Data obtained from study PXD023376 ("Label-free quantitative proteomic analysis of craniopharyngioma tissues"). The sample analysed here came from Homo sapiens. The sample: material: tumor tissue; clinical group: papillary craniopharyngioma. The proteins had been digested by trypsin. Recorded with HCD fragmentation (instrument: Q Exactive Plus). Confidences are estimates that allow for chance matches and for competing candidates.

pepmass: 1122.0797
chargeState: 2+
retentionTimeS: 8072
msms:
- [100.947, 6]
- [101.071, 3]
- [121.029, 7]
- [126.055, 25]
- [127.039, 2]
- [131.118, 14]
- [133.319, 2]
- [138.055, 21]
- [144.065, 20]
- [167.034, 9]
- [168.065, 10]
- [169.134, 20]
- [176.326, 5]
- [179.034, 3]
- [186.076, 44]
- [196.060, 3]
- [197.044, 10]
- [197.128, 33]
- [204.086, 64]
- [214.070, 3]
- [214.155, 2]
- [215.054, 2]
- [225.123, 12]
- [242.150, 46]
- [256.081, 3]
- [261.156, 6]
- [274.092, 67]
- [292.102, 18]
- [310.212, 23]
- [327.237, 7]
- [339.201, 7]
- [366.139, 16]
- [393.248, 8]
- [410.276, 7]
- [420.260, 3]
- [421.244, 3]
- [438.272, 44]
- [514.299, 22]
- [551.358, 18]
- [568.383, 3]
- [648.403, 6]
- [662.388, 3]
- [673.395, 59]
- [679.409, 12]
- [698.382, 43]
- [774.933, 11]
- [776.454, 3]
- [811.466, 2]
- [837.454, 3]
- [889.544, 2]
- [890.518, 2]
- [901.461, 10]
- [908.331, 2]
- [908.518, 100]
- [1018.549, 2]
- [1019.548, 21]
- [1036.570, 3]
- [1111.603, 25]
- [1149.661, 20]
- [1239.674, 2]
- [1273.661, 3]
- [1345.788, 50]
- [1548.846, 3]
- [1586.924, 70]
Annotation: y(3) +GGK = 261.156; y(6) +PGV = 514.299; y(8) +PS = 698.382; y(9) +L = 811.466; y(10) +P = 908.518; y(11) +Q = 1036.570; y(12) +L = 1149.661; y(14) +PV = 1345.788; y(14)^2 = 673.395; b(2) +LQ = 242.150; b(3) +P = 339.201; b(4) +V = 438.272; b(5) +L = 551.358; b(6) +Q = 679.409; b(7) +P = 776.454; b(8) +L = 889.544; y(10)-H2O = 890.518; y(11)-H2O = 1018.549; y(11)-NH3 = 1019.548; b(2)-NH3 = 225.123; b(4)-H2O = 420.260; b(4)-NH3 = 421.244; b(6)-NH3 = 662.388; a(2) = 214.155; a(4) = 410.276; HexNAc fragment = 138.055; HexNAc fragment = 144.065; HexNAc-2H2O = 168.065; HexNAc-H2O = 186.076; HexNAc = 204.086; NeuAc-H2O = 274.092; NeuAc = 292.102; HexHexNAc = 366.139; Y0 = 1586.924; int. PV-CO = 169.134; int. PV = 197.128; int. PVL = 310.212; int. PVLQPL = 648.403; Q immonium = 101.071
Sequences that fit:
  LQPVLQPLPS[+656.2276]PGVGGK [90%]
Mods: O-linked sugar of composition HexNAc1Hex1NeuAc1 on S10
Chemical formula: C98H163N21O38
Calculated monoisotopic mass: 2242.1468 Da
Error: -0.9 ppm
Observed mass: 2242.145 Da